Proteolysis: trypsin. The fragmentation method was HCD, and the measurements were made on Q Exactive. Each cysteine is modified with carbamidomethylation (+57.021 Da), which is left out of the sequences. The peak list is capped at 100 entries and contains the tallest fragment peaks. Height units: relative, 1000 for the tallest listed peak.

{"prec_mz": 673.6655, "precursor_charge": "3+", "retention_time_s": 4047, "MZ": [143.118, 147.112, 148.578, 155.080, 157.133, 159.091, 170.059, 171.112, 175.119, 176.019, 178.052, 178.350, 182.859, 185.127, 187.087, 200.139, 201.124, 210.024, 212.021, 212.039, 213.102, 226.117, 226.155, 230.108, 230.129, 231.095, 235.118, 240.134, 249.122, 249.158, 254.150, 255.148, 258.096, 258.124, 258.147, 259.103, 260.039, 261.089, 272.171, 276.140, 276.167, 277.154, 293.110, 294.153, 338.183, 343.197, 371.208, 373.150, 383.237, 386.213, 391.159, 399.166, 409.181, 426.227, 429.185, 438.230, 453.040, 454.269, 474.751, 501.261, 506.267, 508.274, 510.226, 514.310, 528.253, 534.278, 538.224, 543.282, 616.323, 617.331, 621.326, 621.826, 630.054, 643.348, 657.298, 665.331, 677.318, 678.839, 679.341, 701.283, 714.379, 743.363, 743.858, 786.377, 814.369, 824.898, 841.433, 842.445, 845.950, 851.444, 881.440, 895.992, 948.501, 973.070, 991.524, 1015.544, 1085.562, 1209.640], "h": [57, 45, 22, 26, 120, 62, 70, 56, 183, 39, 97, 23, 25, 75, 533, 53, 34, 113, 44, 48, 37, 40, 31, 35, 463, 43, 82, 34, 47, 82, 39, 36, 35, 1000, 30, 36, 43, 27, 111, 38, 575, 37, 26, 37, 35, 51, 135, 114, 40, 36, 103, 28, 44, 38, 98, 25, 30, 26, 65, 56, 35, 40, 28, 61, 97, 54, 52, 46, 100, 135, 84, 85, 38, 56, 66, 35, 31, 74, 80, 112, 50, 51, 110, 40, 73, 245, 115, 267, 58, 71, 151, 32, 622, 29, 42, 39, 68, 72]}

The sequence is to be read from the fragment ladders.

The neutral mass is 2017.975 Da for the 3+ precursor at m/z 673.6655.

Starting from water plus a proton (19.018), the y series reads from the C-terminus:
y1 175.119: +156.101 = R
y2 272.171: +97.052 = P
y3 386.213: +114.042 = N
y4 514.310: +128.097 = K
y5 643.348: +129.038 = E
y6 714.379: +71.031 = A
y7 851.444: +137.065 = H
y8 948.501: +97.057 = P
y9 1085.562: +137.061 = H
Whole peptide (MH+) minus the last y ion: 933.42 = an unread stretch

Starting from a proton (1.007), the b series reads from the N-terminus:
b2 258.124: +257.117 = a gap consistent with A + W, or E + Q
b3 371.208: +113.084 = L/I
b4 534.278: +163.070 = Y

The complement of y 1085.562 lies 400.15 from b 534.278: an unread stretch

Reading, N- to C-terminus: {257.117}LY{400.15}HPHAEKNPR (unresolved stretches are given as masses). I and L are not distinguished.

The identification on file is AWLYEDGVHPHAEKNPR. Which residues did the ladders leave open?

Gap 257.117 -> AW (257.116)
Gap 400.15 -> EDGV (400.159)
The whole peptide comes to 2017.976 Da, against 2017.975 measured.

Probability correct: 99%
Peak assignments: 159.091 = Imm-W, 175.119 = y1, 230.129 = a2, 235.118 = internal-HP, 240.134 = internal-EK-H2O, 249.158 = internal-LY-CO, 255.148 = y2-NH3, 258.124 = b2, 258.147 = internal-EK, 272.171 = y2, 277.154 = internal-LY, 371.208 = b3, 386.213 = y3, 409.181 = internal-DGVH, 426.227 = y7 2+, 474.751 = y8 2+, 514.310 = y4, 534.278 = b4, 543.282 = y9 2+, 621.326 = y11 2+, 621.826 = y11 2+ 13C, 643.348 = y5, 678.839 = y12 2+, 679.341 = y12 2+ 13C, 714.379 = y6, 743.363 = y13 2+, 824.898 = y14 2+, 851.444 = y7, 881.440 = y15 2+, 948.501 = y8, 1085.562 = y9